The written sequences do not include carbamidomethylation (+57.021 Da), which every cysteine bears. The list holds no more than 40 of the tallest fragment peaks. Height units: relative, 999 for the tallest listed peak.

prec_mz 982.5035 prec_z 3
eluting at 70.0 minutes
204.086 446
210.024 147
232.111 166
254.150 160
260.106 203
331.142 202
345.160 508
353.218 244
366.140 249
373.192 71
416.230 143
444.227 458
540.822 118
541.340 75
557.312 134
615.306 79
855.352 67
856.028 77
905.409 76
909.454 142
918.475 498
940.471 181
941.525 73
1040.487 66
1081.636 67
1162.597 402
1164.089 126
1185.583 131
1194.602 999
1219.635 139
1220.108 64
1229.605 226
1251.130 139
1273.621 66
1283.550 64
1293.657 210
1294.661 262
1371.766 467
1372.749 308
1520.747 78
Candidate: IACVLPVLM[Oxidation]DGIQSHPQ[Deamidated]KPFYTVGEK with an M+1 precursor
How sure: uncertain, 60%
Other contenders: none
What each peak is: int. ACV 331.142, b3+ 345.160, int. CVL 373.192, a4+ 416.230, b4+ 444.227, b5+ 557.312, y8+ 940.471, y21-CH4SO++ 1162.597, b11+ 1185.583, y21++ 1194.602, y22++ 1251.130, y11+ 1294.661

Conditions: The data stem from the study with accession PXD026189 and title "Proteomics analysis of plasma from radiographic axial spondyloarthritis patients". The sample was sourced from Homo sapiens. Conditions of this sample: material: depleted plasma; treatment: adalimumab; clinical group: axial spondyloarthritis, non-responder. The proteins underwent trypsin digestion. MS/MS acquired on Q Exactive HF.